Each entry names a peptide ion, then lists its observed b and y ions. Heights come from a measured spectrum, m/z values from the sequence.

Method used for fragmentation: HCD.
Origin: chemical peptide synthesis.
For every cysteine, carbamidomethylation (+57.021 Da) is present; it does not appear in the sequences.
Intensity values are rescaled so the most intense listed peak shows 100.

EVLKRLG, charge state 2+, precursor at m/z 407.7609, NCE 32
229.118 9 b2
237.163 2 y4++
293.705 23 y5++
343.240 10 y6++
345.224 29 y3
370.245 3 b6++
473.319 57 y4
586.404 100 y5
685.472 5 y6

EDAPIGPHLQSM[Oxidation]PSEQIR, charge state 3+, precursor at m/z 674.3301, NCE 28
175.119 4 y1
245.077 25 b2
316.114 7 b3
365.198 26 y6++
416.262 4 y3
438.716 4 y7++
545.304 6 y4
632.336 12 y5
671.333 10 y11++
719.859 20 y12++
729.389 100 y6
748.370 64 y13++
804.912 26 y14++
853.438 100 y15++
876.424 5 y7
888.957 23 y16++
946.470 9 y17++
963.456 9 y8
1058.526 1 b10
1091.515 7 y9
1204.599 4 y10

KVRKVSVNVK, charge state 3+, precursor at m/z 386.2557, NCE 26
147.113 25 y1
246.181 6 y2
306.221 8 b5++
384.272 7 b3
456.293 18 b8++
465.298 6 y8++
505.827 18 b9++
514.832 100 y9++
546.325 24 y5

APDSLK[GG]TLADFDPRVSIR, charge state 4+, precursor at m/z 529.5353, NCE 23
169.097 1 b2
284.124 1 b3
363.693 2 b6++
364.232 100 y6++
414.217 2 b7++
430.238 1 y11+++
470.759 5 b8++
484.240 4 b5
495.280 3 y8++
506.277 2 b9++
552.793 9 y9++
563.791 4 b10++
588.312 36 y10++
637.325 1 b11++
644.854 8 y11++
649.681 4 y16+++
682.032 3 y17+++
694.838 26 b12++
726.378 3 b6
827.426 2 b7
940.510 2 b8
1011.547 1 b9

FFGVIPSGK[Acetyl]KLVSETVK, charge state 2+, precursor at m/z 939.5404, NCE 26
147.113 3 y1
295.144 7 b2
347.229 2 y3
352.166 12 b3
451.234 30 b4
563.304 7 y5
564.318 17 b5
657.885 35 y12++
658.392 8 b12++
662.372 2 y6
714.427 19 y13++
775.456 1 y7
792.472 11 y15++
866.006 5 y16++
1130.678 4 y10
1217.710 4 y11
1314.763 100 y12
1315.777 23 b12
1427.847 12 y13
1583.937 1 y15

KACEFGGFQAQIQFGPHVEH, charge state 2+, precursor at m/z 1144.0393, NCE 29
156.077 27 y1
200.139 3 b2
285.119 11 y2
360.170 11 b3
384.188 19 y3
489.213 22 b4
521.247 10 y4
618.299 34 y5
636.281 27 b5
675.321 64 y6
693.302 12 b6
750.324 12 b7
797.892 3 y14++
822.389 41 y7
897.392 26 b8
899.937 4 y16++
950.448 26 y8
952.449 67 b17++
964.458 3 y17++
1001.983 51 b18++
1025.451 22 b9
1044.473 21 y18++
1063.532 27 y9
1066.505 100 b19++
1079.992 18 y19++
1096.488 22 b10
1191.591 18 y10
1224.547 14 b11
1262.628 26 y11
1337.631 16 b12
1390.686 7 y12
1465.689 5 b13
1537.755 3 y13
1594.776 4 y14
1612.758 3 b14

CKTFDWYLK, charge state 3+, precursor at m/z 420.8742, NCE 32
147.113 100 y1
212.134 3 y3++
260.197 93 y2
289.133 41 b2
305.173 3 y4++
326.642 8 b5++
390.181 35 b3
419.681 3 b6++
423.260 89 y3
537.249 12 b4
609.340 42 y4
652.276 32 b5
724.366 19 y5
838.355 4 b6
871.435 6 y6
972.483 3 y7

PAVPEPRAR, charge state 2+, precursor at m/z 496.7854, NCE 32
169.097 100 b2
175.119 11 y1
246.156 3 y2
250.159 11 y4++
268.166 35 b3
363.206 55 y6++
365.218 1 b4
412.741 21 y7++
448.259 8 y8++
494.261 5 b5
499.310 31 y4
628.353 3 y5
725.405 93 y6
747.415 3 b7
818.452 4 b8
824.474 7 y7
895.511 9 y8

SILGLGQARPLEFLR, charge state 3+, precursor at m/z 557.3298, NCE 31
175.119 5 y1
201.123 20 b2
314.207 2 b3
371.229 2 b4
435.271 3 y3
501.298 2 y8++
565.327 2 y9++
593.838 24 y10++
650.380 11 y11++
678.891 72 y12++
735.433 100 y13++
774.451 4 y6

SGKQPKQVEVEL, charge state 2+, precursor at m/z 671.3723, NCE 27
132.102 12 y1
261.145 28 y2
273.156 24 b3
360.213 12 y3
401.214 56 b4
489.255 4 y4
491.769 36 b9++
541.304 80 b10++
588.324 4 y5
599.346 8 y10++
605.825 100 b11++
626.362 12 b6
754.421 8 b7
853.489 16 b8
941.530 36 y8
982.532 36 b9
1081.600 52 b10
1210.643 4 b11

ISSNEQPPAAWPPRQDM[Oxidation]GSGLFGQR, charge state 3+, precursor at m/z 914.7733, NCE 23
531.241 5 b5
659.299 13 b6
781.381 41 y14++
874.420 10 y15++
993.984 10 y18++
995.479 5 b10
1042.510 100 y19++
1106.539 10 y20++
1171.061 5 y21++
1181.559 8 b11
1271.598 5 y23++

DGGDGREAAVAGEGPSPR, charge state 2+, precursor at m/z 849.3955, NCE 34
173.056 1 b2
175.119 3 y1
230.077 2 b3
272.172 5 y2
345.104 1 b4
456.257 3 y4
513.278 31 y5
558.227 4 b6
677.347 84 y14++
687.269 3 b7
699.342 7 y7
758.306 1 b8
763.371 1 y16++
770.379 13 y8
791.882 100 y17++
829.344 3 b9
869.448 8 y9
928.412 3 b10
940.485 9 y10
999.449 4 b11
1011.522 12 y11
1056.470 3 b12
1140.564 11 y12
1185.513 12 b13
1242.535 5 b14
1426.619 4 b16

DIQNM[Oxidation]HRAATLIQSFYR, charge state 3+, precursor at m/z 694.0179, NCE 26
175.119 27 y1
229.118 9 b2
357.177 9 b3
456.211 9 b7++
527.248 36 b9++
572.283 27 y4
577.772 36 b10++
634.314 45 b11++
663.370 9 y11++
690.856 18 b12++
700.341 55 y5
731.899 36 y12++
813.425 45 y6
862.438 45 y14++
926.468 100 y15++
953.467 18 b16++
1027.557 27 y8